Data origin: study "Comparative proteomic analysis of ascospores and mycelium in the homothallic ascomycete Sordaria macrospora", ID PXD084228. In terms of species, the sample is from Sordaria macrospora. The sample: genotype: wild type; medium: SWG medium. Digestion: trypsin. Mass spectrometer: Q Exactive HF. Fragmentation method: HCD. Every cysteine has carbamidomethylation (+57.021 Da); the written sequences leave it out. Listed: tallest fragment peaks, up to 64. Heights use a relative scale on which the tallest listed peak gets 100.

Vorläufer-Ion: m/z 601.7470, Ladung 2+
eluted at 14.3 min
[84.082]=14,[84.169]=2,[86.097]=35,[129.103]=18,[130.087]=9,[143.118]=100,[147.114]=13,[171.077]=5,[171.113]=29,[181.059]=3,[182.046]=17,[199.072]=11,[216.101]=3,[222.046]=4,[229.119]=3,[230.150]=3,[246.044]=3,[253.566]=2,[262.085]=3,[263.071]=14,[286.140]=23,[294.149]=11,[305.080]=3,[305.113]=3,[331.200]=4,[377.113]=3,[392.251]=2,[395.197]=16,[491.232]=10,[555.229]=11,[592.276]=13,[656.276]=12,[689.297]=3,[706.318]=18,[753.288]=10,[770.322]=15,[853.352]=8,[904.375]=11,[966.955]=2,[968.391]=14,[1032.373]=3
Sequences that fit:
1. GLDM[Oxidation]NTCTM[Oxidation]K (confidence 99%)
Formula: C45H79N13O19S3
Mass error: +1.4 ppm
Matched intensity: 83%
Bonds covered: 8 of 9
Protein match: Rab GDP dissociation inhibitor (SMACR_01701, A0A8S9A132)
Protein's organism: Sordaria macrospora
Precursor neutral mass: 1201.479 Da
Order taken from the database: G1-L2
What each peak is:
[84.082]=14 <imm K-17>,[84.169]=2 <?>,[86.097]=35 <imm L/I>,[129.103]=18 <y1-18>,[130.087]=9 <y1-17>,[143.118]=100 <a2>,[147.114]=13 <y1>,[171.077]=5 <?>,[171.113]=29 <b2>,[181.059]=3 <?>,[182.046]=17 <?>,[199.072]=11 <?>,[216.101]=3 <NT internal>,[222.046]=4 <?>,[229.119]=3 <LD internal>,[230.150]=3 <y2-64>,[246.044]=3 <?>,[253.566]=2 <?>,[262.085]=3 <M[Oxidation]N internal>,[263.071]=14 <DM[Oxidation] internal>,[286.140]=23 <b3>,[294.149]=11 <y2>,[305.080]=3 <?>,[305.113]=3 <?>,[331.200]=4 <y3-64>,[377.113]=3 <DM[Oxidation]N internal>,[392.251]=2 <?>,[395.197]=16 <y3>,[491.232]=10 <y4-64>,[555.229]=11 <y4>,[592.276]=13 <y5-64>,[656.276]=12 <y5>,[689.297]=3 <?>,[706.318]=18 <y6-64>,[753.288]=10 <y6-17>,[770.322]=15 <y6>,[853.352]=8 <y7-64>,[904.375]=11 <?>,[966.955]=2 <?>,[968.391]=14 <?>,[1032.373]=3 <y8>